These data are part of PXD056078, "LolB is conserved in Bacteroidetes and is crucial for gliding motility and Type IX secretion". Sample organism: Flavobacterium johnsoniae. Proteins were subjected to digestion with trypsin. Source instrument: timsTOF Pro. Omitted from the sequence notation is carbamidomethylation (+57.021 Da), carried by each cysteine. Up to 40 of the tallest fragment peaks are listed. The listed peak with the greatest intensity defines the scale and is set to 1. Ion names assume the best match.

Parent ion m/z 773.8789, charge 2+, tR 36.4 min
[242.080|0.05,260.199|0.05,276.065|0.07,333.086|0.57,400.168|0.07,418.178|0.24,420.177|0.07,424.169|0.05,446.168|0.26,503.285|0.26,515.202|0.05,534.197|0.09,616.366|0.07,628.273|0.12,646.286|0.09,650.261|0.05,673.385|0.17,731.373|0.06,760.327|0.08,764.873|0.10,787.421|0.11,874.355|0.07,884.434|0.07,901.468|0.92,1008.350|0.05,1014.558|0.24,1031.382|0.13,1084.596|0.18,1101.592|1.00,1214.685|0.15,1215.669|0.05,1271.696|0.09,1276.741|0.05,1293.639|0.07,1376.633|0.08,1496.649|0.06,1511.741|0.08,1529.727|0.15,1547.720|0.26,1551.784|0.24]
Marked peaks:
ion	m/z
y2	260.199
y4	503.285
y5	616.366
y6	673.385
y7	787.421
y8	901.468
y9	1014.558
y10	1101.592
y11	1214.685
y12	1271.696
b2	276.065
b3	333.086
b4	446.168
b6	646.286
b7	760.327
b8	874.355
y8-NH3	884.434
b5-H2O	515.202
b6-H2O	628.273
a4	418.178
prec-H2O++	764.873
Potential peptides:
1. DCGISINNGIDQLK (confidence 0.99)
Calculated monoisotopic mass: 1545.7457 Da
Backbone bonds with an ion: 10 of 13
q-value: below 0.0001
Protein: ATP phosphoribosyltransferase (hisG, A0A1M5SSD8)
Location: 24-37
Stretches of unproven order: D1-C2, D11-Q12, L13-K14